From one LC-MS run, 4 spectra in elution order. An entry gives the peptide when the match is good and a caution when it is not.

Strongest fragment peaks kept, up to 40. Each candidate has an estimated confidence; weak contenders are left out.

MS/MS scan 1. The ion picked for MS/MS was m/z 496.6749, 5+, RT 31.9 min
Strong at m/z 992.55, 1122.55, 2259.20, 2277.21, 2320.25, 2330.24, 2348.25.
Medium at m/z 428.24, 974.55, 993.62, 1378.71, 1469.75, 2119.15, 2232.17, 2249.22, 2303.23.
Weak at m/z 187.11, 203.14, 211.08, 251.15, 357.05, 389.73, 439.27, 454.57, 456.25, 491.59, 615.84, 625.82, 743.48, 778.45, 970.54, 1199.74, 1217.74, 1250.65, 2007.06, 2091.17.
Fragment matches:
203.14,y2
251.15,int. HL
428.24,b3
625.82,b9++
1122.55,b8
1250.65,b9
1378.71,b10
2119.15,b16
2249.22,a18
2259.20,b18-H2O
2277.21,b18
2320.25,a19
2330.24,b19-H2O
2348.25,b19
Hits:
* RRDQKWHDKQYKKAHLGTAL (90%)

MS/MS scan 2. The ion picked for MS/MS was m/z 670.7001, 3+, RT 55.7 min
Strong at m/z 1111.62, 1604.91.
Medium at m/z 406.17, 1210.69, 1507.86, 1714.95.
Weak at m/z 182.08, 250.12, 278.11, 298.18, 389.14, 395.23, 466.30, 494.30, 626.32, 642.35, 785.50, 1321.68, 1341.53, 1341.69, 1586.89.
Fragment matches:
250.12,a2
278.11,b2
298.18,int. PTV
389.14,b3-NH3
395.23,int. PPTV
406.17,b3
494.30,int. PPTVV
785.50,y7
1111.62,y11
1210.69,y12
1507.86,y15
1586.89,y16-H2O
1604.91,y16
1714.95,y17-H2O
Hits:
* NYQPPTVVPGGDLAKVQRA (90%)

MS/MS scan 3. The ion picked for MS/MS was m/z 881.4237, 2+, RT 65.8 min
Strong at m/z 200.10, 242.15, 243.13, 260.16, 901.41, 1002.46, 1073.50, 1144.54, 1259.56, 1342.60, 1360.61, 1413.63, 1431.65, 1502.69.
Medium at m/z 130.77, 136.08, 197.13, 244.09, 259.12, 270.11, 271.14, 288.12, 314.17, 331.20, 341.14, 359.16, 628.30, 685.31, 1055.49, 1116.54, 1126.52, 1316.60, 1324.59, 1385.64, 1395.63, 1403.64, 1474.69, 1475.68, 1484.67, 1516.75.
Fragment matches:
200.10,int. AQ
242.15,y2-H2O
243.13,y2-NH3
244.09,b2
260.16,y2
270.11,int. ADT-H2O
271.14,int. AAQ
288.12,int. ADT
314.17,y3-NH3
331.20,y3
359.16,int. TAAD
628.30,b5
901.41,b7
1002.46,b8
1055.49,b9-H2O
1073.50,b9
1116.54,y11-H2O
1126.52,b10-H2O
1144.54,b10
1259.56,b11
1342.60,b12-H2O
1360.61,b12
1413.63,b13-H2O
1431.65,b13
1474.69,a14
1484.67,b14-H2O
1502.69,b14
Hits:
* NEDLRSWTAADTAAQI (75%)
* ENDLRSWTAADTAAQI (25%)
Two adjacent residues could be the other way round.

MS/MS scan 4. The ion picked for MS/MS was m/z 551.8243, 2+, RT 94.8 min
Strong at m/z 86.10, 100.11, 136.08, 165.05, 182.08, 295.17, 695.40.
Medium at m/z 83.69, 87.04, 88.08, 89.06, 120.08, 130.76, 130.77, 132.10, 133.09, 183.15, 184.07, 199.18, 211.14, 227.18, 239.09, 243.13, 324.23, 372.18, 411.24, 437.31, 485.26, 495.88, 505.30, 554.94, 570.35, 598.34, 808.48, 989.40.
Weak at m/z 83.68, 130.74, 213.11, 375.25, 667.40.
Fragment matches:
86.10,immonium L/I
136.08,immonium Y
182.08,y1
183.15,int. LP-CO
199.18,a2
211.14,int. LP
227.18,b2
243.13,int. LE
295.17,y2
324.23,int. LPI
372.18,int. LEE
437.31,int. LPIL
485.26,b4
505.30,y4
570.35,a5
598.34,b5
667.40,a6
695.40,b6
808.48,b7
Hits:
* LLEELPILY (95%)

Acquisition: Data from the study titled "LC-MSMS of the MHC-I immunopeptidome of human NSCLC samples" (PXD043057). Species sampled: Homo sapiens. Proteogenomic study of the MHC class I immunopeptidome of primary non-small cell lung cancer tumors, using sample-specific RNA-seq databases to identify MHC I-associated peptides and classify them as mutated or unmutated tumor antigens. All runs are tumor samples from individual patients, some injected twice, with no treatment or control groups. There was no protease digestion in this experiment. The instrument in this experiment was orbitrap.